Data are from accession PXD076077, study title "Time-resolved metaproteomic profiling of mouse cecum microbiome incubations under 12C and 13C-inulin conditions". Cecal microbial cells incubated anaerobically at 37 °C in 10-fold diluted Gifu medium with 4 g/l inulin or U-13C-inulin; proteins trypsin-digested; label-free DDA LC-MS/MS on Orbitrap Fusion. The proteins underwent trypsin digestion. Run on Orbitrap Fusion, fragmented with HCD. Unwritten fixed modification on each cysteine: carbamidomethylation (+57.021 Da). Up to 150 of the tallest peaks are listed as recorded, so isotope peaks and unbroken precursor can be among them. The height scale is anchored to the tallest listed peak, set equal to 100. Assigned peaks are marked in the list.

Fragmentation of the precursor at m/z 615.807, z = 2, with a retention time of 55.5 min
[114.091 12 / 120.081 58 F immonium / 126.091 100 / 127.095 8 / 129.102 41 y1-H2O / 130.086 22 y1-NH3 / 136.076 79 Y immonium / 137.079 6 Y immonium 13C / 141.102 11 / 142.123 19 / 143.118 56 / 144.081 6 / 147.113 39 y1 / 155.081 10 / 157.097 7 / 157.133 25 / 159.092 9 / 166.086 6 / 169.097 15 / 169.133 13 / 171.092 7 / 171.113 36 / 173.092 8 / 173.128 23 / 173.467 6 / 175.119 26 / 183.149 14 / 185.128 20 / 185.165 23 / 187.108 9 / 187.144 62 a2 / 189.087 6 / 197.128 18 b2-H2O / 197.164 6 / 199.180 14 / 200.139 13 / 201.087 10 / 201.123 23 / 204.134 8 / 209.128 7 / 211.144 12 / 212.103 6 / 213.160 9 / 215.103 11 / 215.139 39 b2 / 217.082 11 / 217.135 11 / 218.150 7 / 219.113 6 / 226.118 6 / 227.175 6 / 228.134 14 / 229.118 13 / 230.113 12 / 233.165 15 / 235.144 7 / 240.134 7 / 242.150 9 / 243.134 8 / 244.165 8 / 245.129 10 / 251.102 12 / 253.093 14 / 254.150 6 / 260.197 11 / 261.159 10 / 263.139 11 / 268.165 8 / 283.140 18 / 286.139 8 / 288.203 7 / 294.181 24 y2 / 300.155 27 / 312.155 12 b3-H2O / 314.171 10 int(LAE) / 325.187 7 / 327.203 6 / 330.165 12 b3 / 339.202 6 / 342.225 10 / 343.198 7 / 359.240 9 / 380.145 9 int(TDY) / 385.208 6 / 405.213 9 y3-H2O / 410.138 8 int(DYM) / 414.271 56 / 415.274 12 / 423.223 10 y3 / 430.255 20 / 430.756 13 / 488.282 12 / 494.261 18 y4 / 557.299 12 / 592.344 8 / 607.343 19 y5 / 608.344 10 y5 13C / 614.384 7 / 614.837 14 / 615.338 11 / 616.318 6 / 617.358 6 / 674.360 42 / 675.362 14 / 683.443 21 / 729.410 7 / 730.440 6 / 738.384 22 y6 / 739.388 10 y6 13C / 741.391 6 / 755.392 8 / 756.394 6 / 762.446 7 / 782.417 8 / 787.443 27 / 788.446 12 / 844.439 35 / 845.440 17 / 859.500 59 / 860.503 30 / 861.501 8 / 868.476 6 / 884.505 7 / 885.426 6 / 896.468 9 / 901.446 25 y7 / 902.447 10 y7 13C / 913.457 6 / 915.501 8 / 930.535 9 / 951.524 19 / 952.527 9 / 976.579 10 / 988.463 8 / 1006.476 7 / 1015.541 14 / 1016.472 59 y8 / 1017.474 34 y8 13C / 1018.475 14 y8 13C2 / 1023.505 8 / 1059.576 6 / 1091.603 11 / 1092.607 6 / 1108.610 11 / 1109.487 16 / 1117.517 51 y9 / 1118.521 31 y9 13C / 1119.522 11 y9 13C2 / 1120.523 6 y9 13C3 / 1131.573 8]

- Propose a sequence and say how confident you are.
  1. ITDYMLAEFK | 99%

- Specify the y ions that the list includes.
  y1, y2, y3, y4, y5, y6, y7, y8 and y9.